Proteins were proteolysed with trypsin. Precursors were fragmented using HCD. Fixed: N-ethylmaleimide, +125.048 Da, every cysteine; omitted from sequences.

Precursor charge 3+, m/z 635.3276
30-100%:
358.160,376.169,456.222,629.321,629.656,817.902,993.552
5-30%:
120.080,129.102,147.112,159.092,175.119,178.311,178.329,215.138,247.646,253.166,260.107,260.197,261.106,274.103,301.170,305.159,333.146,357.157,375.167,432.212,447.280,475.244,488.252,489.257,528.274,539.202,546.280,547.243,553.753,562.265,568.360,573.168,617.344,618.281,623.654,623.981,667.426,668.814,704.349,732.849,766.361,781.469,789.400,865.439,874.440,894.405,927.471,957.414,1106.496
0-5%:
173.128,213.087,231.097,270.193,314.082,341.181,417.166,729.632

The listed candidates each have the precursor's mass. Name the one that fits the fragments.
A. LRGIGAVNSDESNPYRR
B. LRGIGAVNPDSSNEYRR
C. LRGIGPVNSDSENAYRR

LRGIGAVNPDSSNEYRR, option B. In terms of matched b and y ions, the counts are 12 for A, 14 for B and 7 for C.

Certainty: 0.99
Annotation: 175.119 -> y1, 247.646 -> y3 2+, 456.222 -> y7 2+, 562.265 -> y9 2+, 668.814 -> y11 2+, 732.849 -> y13 2+, 789.400 -> y14 2+, 817.902 -> y15 2+, 270.193 -> b2, 568.360 -> b6, 667.426 -> b7, 781.469 -> b8, 993.552 -> b10, 865.439 -> b16 2+, 894.405 -> y7-NH3, 1106.496 -> y9-NH3, 553.753 -> y9-NH3 2+, 253.166 -> b2-NH3, 629.321 -> p-H2O 3+, 629.656 -> p-NH3 3+, 213.087 -> int(PD)